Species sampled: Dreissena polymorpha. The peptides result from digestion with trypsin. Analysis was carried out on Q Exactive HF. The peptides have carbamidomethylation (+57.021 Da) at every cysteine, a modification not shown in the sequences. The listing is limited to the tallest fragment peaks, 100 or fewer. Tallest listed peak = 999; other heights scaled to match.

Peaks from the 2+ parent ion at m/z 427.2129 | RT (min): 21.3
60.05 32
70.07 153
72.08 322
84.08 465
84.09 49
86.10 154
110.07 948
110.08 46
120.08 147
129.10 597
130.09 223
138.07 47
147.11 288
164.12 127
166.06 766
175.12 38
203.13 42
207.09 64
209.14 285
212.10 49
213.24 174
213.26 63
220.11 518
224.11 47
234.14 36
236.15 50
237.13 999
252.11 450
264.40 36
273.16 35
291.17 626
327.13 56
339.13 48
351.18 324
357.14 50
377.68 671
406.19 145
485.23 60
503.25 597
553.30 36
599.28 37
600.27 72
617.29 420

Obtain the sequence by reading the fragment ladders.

For the precursor at m/z 427.2129 in charge state 2+, the neutral mass is 852.411 Da.

With water plus a proton (19.018) as the starting point, the y ladder from the C-terminus reads:
y1 147.11: +128.09 = K
y2 234.14: +87.03 = S
y3 291.17: +57.03 = G
y4 406.19: +115.02 = D
y5 503.25: +97.06 = P
y6 617.29: +114.04 = N
Subtract the last y ion from the whole peptide (MH+): 236.13 = a gap, perhaps H + V

The b ions, taken from the N-terminus, build up from a proton (1.007):
b2 237.13: +236.12 = a gap, perhaps H + V
b3 351.18: +114.05 = N

Reading, N- to C-terminus: <236.12>NPDGSK (unresolved stretches are given as masses).

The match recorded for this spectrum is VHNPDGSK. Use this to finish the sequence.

236.12 Da is VH, whose residues add up to 236.127.
The peptide's calculated mass is 852.409 Da.

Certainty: 99%
Labelled peaks:
m/z 60.05: S immonium
m/z 70.07: P immonium
m/z 72.08: V immonium
m/z 84.08: K-NH3 immonium
m/z 110.07: H immonium
m/z 129.10: y1-H2O
m/z 130.09: y1-NH3
m/z 147.11: y1
m/z 209.14: a2
m/z 212.10: NP internal
m/z 224.11: HN-CO internal
m/z 234.14: y2
m/z 237.13: b2
m/z 252.11: HN internal
m/z 273.16: y3-H2O
m/z 291.17: y3
m/z 351.18: b3
m/z 357.14: PDGS internal
m/z 377.68: y7²⁺
m/z 406.19: y4
m/z 485.23: y5-H2O
m/z 503.25: y5
m/z 599.28: y6-H2O
m/z 600.27: y6-NH3
m/z 617.29: y6